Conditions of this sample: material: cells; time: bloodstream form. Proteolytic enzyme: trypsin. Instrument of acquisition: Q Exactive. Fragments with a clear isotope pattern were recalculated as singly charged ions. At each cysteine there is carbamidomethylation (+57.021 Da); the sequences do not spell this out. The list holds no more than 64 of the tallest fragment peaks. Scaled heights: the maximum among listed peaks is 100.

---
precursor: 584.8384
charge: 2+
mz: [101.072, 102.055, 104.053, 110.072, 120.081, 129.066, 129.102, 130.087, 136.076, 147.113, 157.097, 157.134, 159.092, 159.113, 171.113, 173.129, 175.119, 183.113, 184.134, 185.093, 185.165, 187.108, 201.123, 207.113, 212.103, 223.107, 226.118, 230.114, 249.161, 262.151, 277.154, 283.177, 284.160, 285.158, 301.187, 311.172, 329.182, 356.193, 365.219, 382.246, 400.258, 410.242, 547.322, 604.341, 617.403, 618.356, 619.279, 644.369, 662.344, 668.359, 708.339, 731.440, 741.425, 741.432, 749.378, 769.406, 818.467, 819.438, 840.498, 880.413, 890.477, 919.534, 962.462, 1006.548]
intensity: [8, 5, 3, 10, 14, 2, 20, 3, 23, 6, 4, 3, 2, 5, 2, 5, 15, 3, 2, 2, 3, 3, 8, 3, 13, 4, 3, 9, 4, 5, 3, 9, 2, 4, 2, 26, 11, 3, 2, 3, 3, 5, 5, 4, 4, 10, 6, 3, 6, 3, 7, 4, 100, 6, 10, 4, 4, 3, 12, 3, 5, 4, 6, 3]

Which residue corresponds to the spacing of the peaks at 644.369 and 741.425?
Peak-to-peak difference 97.056; matches proline (P), residue mass 97.053.

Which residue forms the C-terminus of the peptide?
Arginine, R.

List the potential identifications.
GATVVPGLTPTR
Confidence: 99%

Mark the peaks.
175.119 = y1; 644.369 = y6; 741.425 = y7; 840.498 = y8; 129.066 = b2; 230.114 = b3; 329.182 = b4; 356.193 = y3-NH3; 547.322 = y11-H2O++; 212.103 = b3-H2O; 311.172 = b4-H2O; 410.242 = b5-H2O; 101.072 = a2; 301.187 = a4; 171.113 = int(GL); 173.129 = int(TV-CO); 183.113 = int(TV-H2O); 201.123 = int(TV)

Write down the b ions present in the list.
b2, b3 and b4.

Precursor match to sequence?
Error in ppm: +0.9 (calculated m/z 584.8379).

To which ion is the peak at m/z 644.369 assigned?
Identity of m/z 644.369: y6 - the last 6 residues (GLTPTR), charge 1+.

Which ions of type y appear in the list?
y1, y6, y7 and y8.